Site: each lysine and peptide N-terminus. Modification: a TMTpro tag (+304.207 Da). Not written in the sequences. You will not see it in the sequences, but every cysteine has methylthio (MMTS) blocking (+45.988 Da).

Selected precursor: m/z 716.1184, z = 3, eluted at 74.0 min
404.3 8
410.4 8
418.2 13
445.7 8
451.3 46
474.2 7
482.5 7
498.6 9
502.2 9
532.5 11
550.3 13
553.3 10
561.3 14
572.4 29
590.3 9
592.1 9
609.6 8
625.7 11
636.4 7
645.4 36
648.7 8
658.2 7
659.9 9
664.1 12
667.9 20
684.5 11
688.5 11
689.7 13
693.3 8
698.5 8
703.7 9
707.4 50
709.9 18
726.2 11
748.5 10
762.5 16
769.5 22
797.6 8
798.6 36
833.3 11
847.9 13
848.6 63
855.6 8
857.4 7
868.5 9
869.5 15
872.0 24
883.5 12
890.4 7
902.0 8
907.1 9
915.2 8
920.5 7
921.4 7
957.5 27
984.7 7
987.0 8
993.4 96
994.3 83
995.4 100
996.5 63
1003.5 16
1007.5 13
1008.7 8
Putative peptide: VGASEAALFLKK
Confidence: 99%
Lower-ranked matches: none
PTMs: only the fixed ones | Error: -0.4 ppm | Bond coverage: 7 of 11 | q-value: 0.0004 | From protein: Epidermal growth factor receptor substrate 15-like 1 (EPS15L1, Q9UBC2)
Assigned peaks: b11(2+) = 848.6, y1 = 451.3, y4(2+) = 572.4, y11(2+) = 872.0, b8 = 1003.5, y2 = 883.5, b5 = 748.5, b8(2+) = 502.2, b6(2+) = 410.4, b7(2+) = 445.7, b1 = 404.3, b7 = 890.4

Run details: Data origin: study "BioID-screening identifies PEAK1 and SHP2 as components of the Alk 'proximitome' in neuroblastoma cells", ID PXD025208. Material from Homo sapiens was analysed. Sample details: strain: neuroblastoma cell line expressing inducible ALK-BirA*; material: cells; extract: streptavidin pull-down of biotinylated proteins. Enzyme: trypsin. Run on Orbitrap Fusion Lumos, fragmented with CID. Fragment m/z values are accurate only to about 0.5.